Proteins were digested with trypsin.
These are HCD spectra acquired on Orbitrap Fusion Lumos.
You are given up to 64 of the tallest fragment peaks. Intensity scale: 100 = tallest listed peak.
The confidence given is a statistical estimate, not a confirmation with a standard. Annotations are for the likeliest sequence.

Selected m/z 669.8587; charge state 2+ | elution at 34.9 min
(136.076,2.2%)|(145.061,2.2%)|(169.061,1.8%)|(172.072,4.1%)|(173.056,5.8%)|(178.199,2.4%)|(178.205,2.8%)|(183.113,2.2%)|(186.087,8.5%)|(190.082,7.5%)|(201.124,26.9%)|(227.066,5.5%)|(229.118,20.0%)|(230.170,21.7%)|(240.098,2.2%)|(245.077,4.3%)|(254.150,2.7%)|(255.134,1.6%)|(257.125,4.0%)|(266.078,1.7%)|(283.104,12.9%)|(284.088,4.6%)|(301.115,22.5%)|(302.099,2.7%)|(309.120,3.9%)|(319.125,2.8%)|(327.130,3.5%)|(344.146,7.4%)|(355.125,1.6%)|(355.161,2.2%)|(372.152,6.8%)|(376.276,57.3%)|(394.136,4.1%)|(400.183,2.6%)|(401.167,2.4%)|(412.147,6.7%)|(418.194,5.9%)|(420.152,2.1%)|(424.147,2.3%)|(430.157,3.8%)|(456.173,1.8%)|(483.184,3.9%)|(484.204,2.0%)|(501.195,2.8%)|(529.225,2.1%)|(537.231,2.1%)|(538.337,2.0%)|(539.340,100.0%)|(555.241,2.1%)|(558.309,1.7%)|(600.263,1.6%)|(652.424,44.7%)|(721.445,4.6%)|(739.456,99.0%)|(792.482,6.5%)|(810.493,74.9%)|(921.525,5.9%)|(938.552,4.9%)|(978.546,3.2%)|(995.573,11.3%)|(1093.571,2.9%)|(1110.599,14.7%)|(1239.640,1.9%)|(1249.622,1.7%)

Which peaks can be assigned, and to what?
y1 +K[+229.1629] = 376.28, y2 +Y = 539.34, y3 +L = 652.42, y4 +S = 739.46, y5 +A = 810.49, y6 +Q = 938.55, y7 +G = 995.57, y8 +D = 1110.60, y9 +E = 1239.64, b2 +VE = 229.12, b3 +D = 344.15, b4 +G = 401.17, b5 +Q = 529.23, b6 +A = 600.26, y4-H2O = 721.45, y5-H2O = 792.48, y6-NH3 = 921.53, y7-NH3 = 978.55, y8-NH3 = 1093.57, a2 = 201.12, int DG-CO = 145.06, int DG = 173.06, int GQ = 186.09, int ED-H2O = 227.07, int ED = 245.08, int GQA = 257.13, int EDG-H2O = 284.09, int DGQ = 301.12, int EDG = 302.10, int DGQA = 372.15, int EDGQ = 430.16, Imm-Y = 136.08, whole tag = 230.17

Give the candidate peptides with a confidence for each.
VEDGQASLYK[+229.1629], very high, 99%

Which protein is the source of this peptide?
Flavin-containing monooxygenase 1 (Fmo1, P50285), residues 345 to 354.

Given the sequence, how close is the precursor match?
Error -0.1 ppm vs. calculated m/z 669.8588.